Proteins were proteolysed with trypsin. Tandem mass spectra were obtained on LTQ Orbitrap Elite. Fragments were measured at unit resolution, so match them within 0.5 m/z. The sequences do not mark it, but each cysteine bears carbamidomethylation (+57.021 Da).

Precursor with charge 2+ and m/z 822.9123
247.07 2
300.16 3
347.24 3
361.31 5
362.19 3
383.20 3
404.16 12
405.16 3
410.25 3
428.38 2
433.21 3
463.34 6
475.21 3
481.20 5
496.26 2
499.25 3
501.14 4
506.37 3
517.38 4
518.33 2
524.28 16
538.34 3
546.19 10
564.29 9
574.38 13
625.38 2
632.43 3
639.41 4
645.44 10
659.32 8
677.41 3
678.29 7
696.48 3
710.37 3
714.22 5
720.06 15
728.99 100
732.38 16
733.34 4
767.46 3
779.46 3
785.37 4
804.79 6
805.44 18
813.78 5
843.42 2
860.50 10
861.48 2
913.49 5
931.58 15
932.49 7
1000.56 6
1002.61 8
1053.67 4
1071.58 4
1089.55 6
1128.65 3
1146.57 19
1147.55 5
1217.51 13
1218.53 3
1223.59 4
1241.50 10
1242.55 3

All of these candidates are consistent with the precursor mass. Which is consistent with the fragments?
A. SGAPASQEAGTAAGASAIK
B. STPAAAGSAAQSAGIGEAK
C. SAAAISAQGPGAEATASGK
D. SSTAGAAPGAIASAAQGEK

Answer: B
b and y ions matched to peaks: 2 for A, 23 for B, 4 for C and 7 for D.

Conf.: 0.99
Fragment ions: y3 = 347.24, y4 = 404.16, y5 = 517.38, y6 = 574.38, y7 = 645.44, y8 = 732.38, y9 = 860.50, y10 = 931.58, y11 = 1002.61, y12 = 1089.55, y13 = 1146.57, y14 = 1217.51, y17^2 = 728.99, b5 = 428.38, b10 = 785.37, b12 = 1000.56, b15 = 1241.50, y9-NH3 = 843.42, y17-H2O^2 = 720.06, b5-H2O = 410.25, b6-H2O = 481.20, b7-H2O = 538.34, b8-H2O = 625.38, b10-H2O = 767.46, b15-H2O = 1223.59, y4 13C = 405.16, y8 13C = 733.34, y9 13C = 861.48, y10 13C = 932.49, y13 13C = 1147.55, y14 13C = 1218.53, b15 13C = 1242.55